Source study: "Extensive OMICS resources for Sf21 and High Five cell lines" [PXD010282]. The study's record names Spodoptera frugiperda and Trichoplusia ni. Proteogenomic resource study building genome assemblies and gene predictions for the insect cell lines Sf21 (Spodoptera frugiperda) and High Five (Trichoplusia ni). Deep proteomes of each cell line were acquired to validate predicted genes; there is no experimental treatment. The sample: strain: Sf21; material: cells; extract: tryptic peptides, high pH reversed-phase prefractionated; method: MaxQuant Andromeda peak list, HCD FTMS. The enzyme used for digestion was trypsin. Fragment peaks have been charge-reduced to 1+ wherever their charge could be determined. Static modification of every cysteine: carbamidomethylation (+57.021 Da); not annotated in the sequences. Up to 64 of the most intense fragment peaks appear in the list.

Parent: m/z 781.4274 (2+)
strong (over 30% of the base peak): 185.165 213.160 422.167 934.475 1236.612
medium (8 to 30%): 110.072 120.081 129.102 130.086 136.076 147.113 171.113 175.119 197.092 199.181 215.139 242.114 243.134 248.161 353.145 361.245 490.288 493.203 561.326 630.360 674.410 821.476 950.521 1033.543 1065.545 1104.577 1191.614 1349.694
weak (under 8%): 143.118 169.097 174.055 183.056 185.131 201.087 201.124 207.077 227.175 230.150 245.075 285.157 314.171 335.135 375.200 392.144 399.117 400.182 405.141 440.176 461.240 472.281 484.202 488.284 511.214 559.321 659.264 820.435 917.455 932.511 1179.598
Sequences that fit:
- VLLGNDEFLAELTK, probability 0.99
Monoisotopic mass: 1560.8399 Da | Matched intensity: 64% | Bonds covered: 12 of 13 | Species: Spodoptera frugiperda | Observed mass: 1560.840 Da
Assigned peaks: 185.165: a2 | 213.160: b2 | 1236.612: y11 | 561.326: y5 | 821.476: y7 | 120.081: F immonium | 147.113: y1 | 674.410: y6 | 199.181: internal LL-CO | 248.161: y2 | 361.245: y3 | 1349.694: y12 | 490.288: y4 | 129.102: y1-H2O | 1065.545: y9 | 950.521: y8 | 215.139: internal LT | 130.086: y1-NH3 | 171.113: internal LG | 243.134: internal EL | 1179.598: y10 | 314.171: internal LAE | 227.175: internal LL | 201.087: internal AE | 285.157: internal LGN | 400.182: internal LGND | 143.118: internal LG-CO | 392.144: internal DEF | 472.281: y4-H2O | 230.150: y2-H2O | 461.240: internal EFLA | 185.131: internal LA | 932.511: y8-H2O | 245.075: internal DE